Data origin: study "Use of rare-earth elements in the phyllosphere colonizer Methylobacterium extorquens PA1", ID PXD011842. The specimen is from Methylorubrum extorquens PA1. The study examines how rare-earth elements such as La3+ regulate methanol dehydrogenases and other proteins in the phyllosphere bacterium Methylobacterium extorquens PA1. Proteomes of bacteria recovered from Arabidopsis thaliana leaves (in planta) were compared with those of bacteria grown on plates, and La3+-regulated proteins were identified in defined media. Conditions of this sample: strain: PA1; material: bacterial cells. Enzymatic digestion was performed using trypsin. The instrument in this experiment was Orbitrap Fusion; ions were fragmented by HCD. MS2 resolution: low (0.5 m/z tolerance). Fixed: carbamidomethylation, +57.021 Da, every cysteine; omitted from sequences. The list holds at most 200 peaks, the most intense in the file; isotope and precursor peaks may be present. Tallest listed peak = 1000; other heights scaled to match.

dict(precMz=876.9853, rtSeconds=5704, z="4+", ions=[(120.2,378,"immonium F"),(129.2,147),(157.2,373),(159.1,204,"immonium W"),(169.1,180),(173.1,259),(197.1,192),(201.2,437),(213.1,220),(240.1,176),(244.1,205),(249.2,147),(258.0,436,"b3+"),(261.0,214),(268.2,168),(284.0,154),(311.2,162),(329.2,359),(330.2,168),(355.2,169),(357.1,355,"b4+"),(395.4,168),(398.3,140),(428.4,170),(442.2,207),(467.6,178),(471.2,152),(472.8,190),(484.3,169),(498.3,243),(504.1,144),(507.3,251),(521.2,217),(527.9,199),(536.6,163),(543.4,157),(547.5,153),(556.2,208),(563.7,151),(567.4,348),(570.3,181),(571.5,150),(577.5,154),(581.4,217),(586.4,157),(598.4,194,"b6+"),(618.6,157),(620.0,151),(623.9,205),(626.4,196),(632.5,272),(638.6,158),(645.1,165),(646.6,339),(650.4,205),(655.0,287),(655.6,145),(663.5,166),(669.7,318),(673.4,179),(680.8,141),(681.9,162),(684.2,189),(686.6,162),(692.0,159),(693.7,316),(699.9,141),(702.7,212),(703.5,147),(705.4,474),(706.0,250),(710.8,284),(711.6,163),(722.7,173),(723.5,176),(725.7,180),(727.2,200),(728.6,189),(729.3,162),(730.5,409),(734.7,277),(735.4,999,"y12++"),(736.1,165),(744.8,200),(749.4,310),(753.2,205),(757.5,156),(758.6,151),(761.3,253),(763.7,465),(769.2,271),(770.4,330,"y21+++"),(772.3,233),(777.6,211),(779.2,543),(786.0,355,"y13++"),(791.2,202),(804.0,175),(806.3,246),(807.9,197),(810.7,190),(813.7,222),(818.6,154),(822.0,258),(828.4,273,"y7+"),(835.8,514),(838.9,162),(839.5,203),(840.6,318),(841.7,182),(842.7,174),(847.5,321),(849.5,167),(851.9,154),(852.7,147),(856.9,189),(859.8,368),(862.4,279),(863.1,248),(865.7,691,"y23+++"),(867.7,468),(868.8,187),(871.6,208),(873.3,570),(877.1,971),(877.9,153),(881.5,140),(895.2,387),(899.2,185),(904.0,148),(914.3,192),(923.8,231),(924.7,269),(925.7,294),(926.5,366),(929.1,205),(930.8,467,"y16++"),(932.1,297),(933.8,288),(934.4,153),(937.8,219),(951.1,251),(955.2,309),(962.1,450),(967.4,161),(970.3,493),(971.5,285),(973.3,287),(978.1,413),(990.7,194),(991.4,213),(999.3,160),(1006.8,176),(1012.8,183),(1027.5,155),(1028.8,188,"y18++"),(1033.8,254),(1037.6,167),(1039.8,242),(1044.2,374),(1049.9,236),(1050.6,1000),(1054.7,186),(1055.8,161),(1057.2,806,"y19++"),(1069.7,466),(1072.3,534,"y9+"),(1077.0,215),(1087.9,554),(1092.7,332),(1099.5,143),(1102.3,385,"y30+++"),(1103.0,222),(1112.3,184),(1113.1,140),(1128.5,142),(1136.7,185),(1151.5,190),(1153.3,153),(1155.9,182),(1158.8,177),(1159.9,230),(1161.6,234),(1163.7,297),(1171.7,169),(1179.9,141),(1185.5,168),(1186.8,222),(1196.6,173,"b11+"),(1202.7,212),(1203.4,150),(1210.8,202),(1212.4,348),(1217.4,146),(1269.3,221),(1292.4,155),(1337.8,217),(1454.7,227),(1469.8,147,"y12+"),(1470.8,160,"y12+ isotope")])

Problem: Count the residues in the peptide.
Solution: The peptide is 32 residues long.

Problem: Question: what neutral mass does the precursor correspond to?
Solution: Neutral mass = 4 × (m/z − 1.00728) = 3503.912 Da.

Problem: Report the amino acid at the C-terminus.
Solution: It is lysine (K).

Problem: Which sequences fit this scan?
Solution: AEGVLQIVTREPVGPVAAFTPWNFPINQAVRK 0.99